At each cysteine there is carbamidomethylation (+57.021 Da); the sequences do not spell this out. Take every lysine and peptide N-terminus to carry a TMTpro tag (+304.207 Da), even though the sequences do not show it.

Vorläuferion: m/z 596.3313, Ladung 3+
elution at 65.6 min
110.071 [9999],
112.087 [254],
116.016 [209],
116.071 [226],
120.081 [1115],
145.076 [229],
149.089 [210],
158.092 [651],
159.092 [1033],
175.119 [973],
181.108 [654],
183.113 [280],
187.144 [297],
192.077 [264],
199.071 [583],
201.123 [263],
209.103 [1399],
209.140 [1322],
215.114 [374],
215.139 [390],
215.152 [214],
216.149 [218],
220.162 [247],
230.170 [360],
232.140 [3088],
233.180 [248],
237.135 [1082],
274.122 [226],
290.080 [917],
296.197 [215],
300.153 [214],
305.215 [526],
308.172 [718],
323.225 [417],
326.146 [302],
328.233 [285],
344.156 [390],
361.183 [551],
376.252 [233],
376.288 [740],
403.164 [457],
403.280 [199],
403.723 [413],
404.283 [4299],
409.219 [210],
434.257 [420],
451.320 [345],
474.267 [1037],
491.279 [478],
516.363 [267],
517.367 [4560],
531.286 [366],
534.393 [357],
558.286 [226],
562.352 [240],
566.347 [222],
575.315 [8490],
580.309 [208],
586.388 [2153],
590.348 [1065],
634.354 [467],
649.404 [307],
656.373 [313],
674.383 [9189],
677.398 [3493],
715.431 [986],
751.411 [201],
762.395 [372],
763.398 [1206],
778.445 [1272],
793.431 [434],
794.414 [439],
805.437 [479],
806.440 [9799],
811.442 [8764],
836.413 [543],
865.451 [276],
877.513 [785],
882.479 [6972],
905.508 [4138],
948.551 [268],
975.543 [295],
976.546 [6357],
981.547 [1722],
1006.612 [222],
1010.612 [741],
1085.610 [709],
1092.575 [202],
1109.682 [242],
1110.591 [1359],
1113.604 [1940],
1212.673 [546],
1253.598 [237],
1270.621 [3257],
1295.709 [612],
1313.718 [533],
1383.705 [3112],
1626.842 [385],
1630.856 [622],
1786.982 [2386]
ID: VICEVAHVTLEGR (secure)
Modified residues: only the fixed ones; Chemical formula: C71[13C]7H132N20[15N]2O23S; Theoretical neutral mass: 1785.9732 Da; Precursor error: -0.6 ppm; Cleavages seen: 12 of 12; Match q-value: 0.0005; Protein match: Tyrosine-protein phosphatase non-receptor type substrate 1 (Sirpa, P97710); Protein's organism: Rattus norvegicus; Neutral mass: 1785.972 Da; Order not fixed by the main ion series: none
What each peak is: y1+ at 175.12; y2+ at 232.14; y3+ at 361.18; y4+ at 474.27; y5+ at 575.32; y6+ at 674.38; y7+ at 811.44; y8+ at 882.48; y9+ at 981.55; y9++ at 491.28; y10+ at 1110.59; y11+ at 1270.62; y12+ at 1383.71; b1+ at 404.28; b2+ at 517.37; b3+ at 677.40; b4+ at 806.44; b5+ at 905.51; b6+ at 976.55; b7+ at 1113.60; b8+ at 1212.67; b9+ at 1313.72; y1-NH3+ at 158.09; y2-NH3+ at 215.11; y3-NH3+ at 344.16; y5-NH3+ at 558.29; y6-H2O+ at 656.37; y7-H2O+ at 793.43; y7-NH3+ at 794.41; y8-NH3+ at 865.45; y10-H2O+ at 1092.58; y11-NH3+ at 1253.60; b9-H2O+ at 1295.71; a1+ at 376.29; a3+ at 649.40; a4+ at 778.45; a5+ at 877.51; a6+ at 948.55; a7+ at 1085.61; precursor+ at 1786.98; internal-AH-CO at 181.11; internal-VT-H2O at 183.11; internal-TL-CO at 187.14; internal-VT at 201.12; internal-AH at 209.10; internal-HV-CO at 209.14; internal-TL at 215.14; internal-HV at 237.14; internal-IC at 274.12; internal-CE at 290.08; internal-EVA at 300.15; internal-VAH at 308.17; internal-ICE at 403.16; internal-AHVT at 409.22; imm(H) at 110.07; imm(R-NH3) at 112.09; intact tag at 305.22

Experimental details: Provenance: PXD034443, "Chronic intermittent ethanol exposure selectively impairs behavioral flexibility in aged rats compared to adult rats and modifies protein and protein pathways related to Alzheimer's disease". Taxonomy: Rattus norvegicus. Protein cleavage by trypsin. Instrument: Q Exactive HF.